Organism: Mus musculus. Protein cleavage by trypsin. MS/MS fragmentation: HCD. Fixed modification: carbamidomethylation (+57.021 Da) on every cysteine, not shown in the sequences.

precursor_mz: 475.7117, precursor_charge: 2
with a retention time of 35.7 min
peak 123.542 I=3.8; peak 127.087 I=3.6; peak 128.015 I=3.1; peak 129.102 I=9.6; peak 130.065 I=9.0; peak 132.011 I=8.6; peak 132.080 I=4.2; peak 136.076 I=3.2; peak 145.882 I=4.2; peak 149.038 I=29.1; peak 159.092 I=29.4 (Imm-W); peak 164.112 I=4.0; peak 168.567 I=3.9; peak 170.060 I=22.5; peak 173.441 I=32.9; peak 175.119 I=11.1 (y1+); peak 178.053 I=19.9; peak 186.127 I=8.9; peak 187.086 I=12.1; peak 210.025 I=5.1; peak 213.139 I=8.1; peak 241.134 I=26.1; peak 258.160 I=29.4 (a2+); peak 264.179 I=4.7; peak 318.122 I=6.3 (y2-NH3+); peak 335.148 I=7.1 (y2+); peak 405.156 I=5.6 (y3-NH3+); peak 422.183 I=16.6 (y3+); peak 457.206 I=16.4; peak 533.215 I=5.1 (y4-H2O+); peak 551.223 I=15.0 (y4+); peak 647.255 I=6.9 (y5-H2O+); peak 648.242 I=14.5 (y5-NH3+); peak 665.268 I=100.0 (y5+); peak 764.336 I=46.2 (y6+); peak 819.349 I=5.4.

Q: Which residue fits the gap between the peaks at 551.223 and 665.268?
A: Taking the difference yields 114.045, in agreement with asparagine (N), residue mass 114.043.

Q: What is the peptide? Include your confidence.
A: WVNESCR - 99%